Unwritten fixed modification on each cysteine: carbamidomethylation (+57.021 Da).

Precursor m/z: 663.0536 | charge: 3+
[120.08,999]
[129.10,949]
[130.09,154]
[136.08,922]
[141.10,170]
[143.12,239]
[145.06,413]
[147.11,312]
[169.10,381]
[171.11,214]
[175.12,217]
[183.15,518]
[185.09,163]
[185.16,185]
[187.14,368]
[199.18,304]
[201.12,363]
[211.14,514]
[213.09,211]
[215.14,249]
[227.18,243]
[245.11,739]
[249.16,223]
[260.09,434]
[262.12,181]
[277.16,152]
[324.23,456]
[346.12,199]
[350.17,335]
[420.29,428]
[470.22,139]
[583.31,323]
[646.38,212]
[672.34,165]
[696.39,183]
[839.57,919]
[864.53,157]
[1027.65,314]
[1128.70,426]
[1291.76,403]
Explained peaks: y1+ (147.11); y8+ (839.57); y8++ (420.29); y10+ (1027.65); y11+ (1128.70); y12+ (1291.76); y12++ (646.38); b2+ (145.06); b3+ (260.09); b5+ (470.22); b6+ (583.31); b7+ (696.39); y1-H2O+ (129.10); y1-NH3+ (130.09); int(PLL) (324.23); imm(Y) (136.08)
Top candidate: SGDPLLIYTSTPAVLALKK
Confidence in the match: confident
Chemical formula: C92H155N21O27
Precursor mass error: -0.6 ppm
Share of listed intensity explained: 48%
Cleavages seen: 9 of 18
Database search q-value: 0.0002
Order not shown by the fragments: S1-G2, P4-L5, S10-T11, P12-K18

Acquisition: The protease here was trypsin. The experiment used HCD for fragmentation.